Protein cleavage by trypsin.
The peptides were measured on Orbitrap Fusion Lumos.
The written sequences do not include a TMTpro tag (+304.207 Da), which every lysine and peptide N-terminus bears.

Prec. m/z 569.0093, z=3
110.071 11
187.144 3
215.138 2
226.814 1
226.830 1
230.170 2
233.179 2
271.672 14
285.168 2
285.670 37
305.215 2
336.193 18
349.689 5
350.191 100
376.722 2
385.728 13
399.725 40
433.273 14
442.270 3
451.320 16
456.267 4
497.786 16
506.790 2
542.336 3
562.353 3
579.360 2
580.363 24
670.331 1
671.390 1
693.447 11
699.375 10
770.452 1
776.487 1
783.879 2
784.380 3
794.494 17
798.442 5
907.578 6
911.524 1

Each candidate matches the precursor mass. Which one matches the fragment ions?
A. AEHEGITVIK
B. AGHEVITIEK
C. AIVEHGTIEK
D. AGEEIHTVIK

Which one? B, AGHEVITIEK.

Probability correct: 99%
What each peak is:
- 350.19: b4 2+
- 399.73: b5 2+
- 285.67: b3 2+
- 580.36: y2
- 794.49: y4
- 451.32: y1
- 497.79: b7-H2O 2+
- 433.27: b2
- 693.45: y3
- 110.07: imm H
- 699.38: b4
- 907.58: y5
- 798.44: b5
- 456.27: b6 2+
- 562.35: y2-H2O
- 542.34: a3
- 187.14: int IT-CO
- 305.22: intact tag
- 506.79: b7 2+
- 215.14: int IT
- 776.49: y4-H2O
- 911.52: b6
- 770.45: a5